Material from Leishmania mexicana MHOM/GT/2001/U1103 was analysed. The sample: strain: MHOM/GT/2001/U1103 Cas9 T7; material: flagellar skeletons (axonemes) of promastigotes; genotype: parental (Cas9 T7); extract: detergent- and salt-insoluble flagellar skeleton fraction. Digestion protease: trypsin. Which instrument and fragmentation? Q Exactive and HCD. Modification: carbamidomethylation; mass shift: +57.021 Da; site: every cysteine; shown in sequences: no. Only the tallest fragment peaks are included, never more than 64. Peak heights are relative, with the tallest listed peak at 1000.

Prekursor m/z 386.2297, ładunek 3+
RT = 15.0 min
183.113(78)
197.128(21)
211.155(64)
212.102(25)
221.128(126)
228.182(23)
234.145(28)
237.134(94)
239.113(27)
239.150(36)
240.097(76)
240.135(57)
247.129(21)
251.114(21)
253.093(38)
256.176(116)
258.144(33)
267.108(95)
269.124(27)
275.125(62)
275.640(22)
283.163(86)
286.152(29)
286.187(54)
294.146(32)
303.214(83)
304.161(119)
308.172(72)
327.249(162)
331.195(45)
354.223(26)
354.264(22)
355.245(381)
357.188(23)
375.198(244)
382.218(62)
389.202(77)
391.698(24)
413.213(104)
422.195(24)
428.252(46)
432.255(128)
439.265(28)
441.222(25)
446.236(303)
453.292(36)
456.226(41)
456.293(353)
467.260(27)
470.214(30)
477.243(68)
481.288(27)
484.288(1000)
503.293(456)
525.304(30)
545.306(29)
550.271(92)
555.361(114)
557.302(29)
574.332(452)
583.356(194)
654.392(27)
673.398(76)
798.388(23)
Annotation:
303.21 y2
432.26 y3
503.29 y4
574.33 y5
673.40 y6
256.18 b2
355.25 b3
484.29 b4
583.36 b5
654.39 b6
286.19 y2-NH3
557.30 y5-NH3
239.15 b2-NH3
467.26 b4-NH3
228.18 a2
327.25 a3
456.29 a4
555.36 a5
286.15 internal ER
357.19 internal AER
Rank 1: RVVEVAAERK [highly likely]
PTMs: none
Theoretical neutral mass: 1155.6724 Da
Error: -4.4 ppm
Share of listed intensity explained: 59%
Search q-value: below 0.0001
Source protein: Cilia- and flagella-associated protein 61 N-terminal domain-containing protein (LMXM_26_0650, E9AY44)
Position in protein: 695-704
Measured neutral mass: 1155.667 Da
Order not fixed by the main ion series: R1-V2, R9-K10